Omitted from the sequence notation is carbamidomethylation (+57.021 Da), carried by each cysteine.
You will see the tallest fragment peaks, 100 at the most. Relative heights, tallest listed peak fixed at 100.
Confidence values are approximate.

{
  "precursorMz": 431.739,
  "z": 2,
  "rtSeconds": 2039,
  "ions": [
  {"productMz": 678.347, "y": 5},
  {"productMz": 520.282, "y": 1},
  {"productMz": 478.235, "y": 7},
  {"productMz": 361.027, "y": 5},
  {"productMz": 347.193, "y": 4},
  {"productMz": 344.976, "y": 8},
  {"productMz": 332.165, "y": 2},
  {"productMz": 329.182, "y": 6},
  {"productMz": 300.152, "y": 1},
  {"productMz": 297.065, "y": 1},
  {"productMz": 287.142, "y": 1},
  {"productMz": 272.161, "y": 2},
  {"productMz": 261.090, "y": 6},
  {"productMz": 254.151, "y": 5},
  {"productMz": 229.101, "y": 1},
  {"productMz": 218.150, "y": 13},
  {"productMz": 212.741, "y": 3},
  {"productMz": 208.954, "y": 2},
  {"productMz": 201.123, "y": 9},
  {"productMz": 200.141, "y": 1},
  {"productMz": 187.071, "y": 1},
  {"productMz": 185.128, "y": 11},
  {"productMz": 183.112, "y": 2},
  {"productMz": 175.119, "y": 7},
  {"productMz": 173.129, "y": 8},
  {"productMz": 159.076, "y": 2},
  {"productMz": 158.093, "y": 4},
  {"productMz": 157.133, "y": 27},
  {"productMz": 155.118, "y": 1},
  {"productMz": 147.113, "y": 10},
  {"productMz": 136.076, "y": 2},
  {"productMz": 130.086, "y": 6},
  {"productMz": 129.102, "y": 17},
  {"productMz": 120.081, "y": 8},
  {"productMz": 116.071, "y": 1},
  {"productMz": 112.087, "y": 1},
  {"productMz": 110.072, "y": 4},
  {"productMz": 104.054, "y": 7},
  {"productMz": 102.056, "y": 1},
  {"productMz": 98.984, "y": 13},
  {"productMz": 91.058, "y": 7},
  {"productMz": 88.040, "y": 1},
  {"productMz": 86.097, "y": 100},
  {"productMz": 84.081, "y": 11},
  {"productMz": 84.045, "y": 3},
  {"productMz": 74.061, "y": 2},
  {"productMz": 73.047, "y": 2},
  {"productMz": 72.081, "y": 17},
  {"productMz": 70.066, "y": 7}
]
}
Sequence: LASLMEAK [very high]
Mods: none | Molecular formula: C37H67N9O12S | Monoisotopic mass: 861.4630 Da | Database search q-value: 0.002
Ion assignments: 147.113 is y1+ | 218.150 is y2+ | 347.193 is y3+ | 478.235 is y4+ | 678.347 is y6+ | 185.128 is b2+ | 272.161 is b3+ | 129.102 is y1-H2O+ | 130.086 is y1-NH3+ | 200.141 is y2-H2O+ | 201.123 is y2-NH3+ | 329.182 is y3-H2O+ | 254.151 is b3-H2O+ | 157.133 is a2+ | 159.076 is internal AS | 261.090 is internal ME | 332.165 is internal SLM | 84.045 is imm E-H2O | 84.081 is imm K-NH3 | 86.097 is imm L/I | 102.056 is imm E | 104.054 is imm M

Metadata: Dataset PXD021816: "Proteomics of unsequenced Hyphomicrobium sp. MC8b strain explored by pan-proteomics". The sample derives from Hyphomicrobium sp. MC8b. Cell pellets lysed in LDS buffer with bead beating; short SDS-PAGE, single gel band in-gel trypsin digestion; nanoLC C18 90-min gradient on Q Exactive HF, Top20 data-dependent HCD, label-free quantification. Sample conditions: strain: MC8b; material: cells; medium: mineral minimal medium; time: exponential phase; genome: PRJEB40967. The digest was prepared with trypsin. Data acquired on Q Exactive HF.